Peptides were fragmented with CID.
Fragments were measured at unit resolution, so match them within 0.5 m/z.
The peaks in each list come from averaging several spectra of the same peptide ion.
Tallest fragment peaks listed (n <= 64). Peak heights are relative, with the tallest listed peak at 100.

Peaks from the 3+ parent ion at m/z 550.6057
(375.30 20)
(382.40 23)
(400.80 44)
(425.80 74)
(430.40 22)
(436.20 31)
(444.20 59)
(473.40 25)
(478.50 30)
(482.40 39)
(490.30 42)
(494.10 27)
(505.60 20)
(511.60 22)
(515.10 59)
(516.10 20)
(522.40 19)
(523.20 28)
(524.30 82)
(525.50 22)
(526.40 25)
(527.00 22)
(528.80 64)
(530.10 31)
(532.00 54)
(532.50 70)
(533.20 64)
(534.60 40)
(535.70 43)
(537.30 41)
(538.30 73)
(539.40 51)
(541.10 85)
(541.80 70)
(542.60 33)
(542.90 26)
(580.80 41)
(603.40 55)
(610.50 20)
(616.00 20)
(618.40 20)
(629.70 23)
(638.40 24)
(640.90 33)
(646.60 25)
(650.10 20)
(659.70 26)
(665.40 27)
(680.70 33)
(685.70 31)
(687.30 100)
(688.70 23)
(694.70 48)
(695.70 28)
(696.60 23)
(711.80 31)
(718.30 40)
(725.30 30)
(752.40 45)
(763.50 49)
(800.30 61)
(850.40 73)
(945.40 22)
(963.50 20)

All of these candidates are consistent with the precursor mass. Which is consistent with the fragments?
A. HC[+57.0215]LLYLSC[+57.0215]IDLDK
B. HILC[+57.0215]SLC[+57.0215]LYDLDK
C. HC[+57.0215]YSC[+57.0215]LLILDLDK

It's A: HC[+57.0215]LLYLSC[+57.0215]IDLDK.

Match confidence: 99%
Fragment ions: [(375.30, "y3"), (490.30, "y4"), (603.40, "y5"), (763.50, "y6"), (382.40, "y6^2"), (850.40, "y7"), (425.80, "y7^2"), (963.50, "y8"), (482.40, "y8^2"), (687.30, "b5"), (400.80, "b6^2"), (444.20, "b7^2"), (580.80, "b9^2"), (638.40, "b10^2"), (752.40, "b12^2"), (524.30, "b4 or b8^2")]